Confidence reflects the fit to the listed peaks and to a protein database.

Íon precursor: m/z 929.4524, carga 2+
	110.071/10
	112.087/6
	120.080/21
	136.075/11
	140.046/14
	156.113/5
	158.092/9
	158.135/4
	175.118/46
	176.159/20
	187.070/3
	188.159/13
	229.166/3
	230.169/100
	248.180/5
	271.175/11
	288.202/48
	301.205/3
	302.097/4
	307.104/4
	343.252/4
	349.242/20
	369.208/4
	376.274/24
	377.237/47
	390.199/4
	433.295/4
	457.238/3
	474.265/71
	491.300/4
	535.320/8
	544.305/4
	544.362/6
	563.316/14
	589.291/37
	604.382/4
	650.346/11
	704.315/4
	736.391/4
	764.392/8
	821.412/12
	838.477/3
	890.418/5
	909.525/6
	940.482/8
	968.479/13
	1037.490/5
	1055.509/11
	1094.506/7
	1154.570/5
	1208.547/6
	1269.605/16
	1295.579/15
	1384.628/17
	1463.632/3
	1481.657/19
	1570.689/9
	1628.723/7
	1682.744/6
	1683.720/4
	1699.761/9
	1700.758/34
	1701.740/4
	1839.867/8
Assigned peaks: y1 +R at 175.12, y2 +L at 288.20, y4 +GE at 474.27, y5 +D at 589.29, y6 +D at 704.32, y8 +SV at 890.42, y9 +F at 1037.49, y10 +G at 1094.51, y11 +N at 1208.55, y12 +S at 1295.58, y13 +W at 1481.66, b1 +(tmt)-F at 377.24, b2 +W at 563.32, b3 +S at 650.35, b4 +N at 764.39, b5 +G at 821.41, b6 +F at 968.48, b7 +S at 1055.51, b8 +V at 1154.57, b9 +D at 1269.61, b10 +D at 1384.63, b12 +GE at 1570.69, y1-17 at 158.09, y2-17 at 271.18, y4-17 at 457.24, a1 at 349.24, a2 at 535.32, a4 at 736.39, a6 at 940.48, internal GE at 187.07, internal DGE at 302.10, immonium R-17 at 112.09, immonium F at 120.08, whole tag at 230.17
Likeliest peptide: (tmt)-FWSNGFSVDDGELR
Reliability: 99%
Molecular formula: C81[13C]4H121N20[15N]O26 | Calculated monoisotopic mass: 1856.8896 Da | Intensity explained: 73% | Bonds covered: 12 of 13 | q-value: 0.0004 | Organism: Nematostella vectensis | Observed mass: 1856.890 Da

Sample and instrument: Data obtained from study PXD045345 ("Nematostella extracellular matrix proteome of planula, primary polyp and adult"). This sample is of Nematostella vectensis origin. Sample conditions: material: decellularized mesoglea (extracellular matrix). Digestion enzyme: trypsin. Instrument of acquisition: Q Exactive.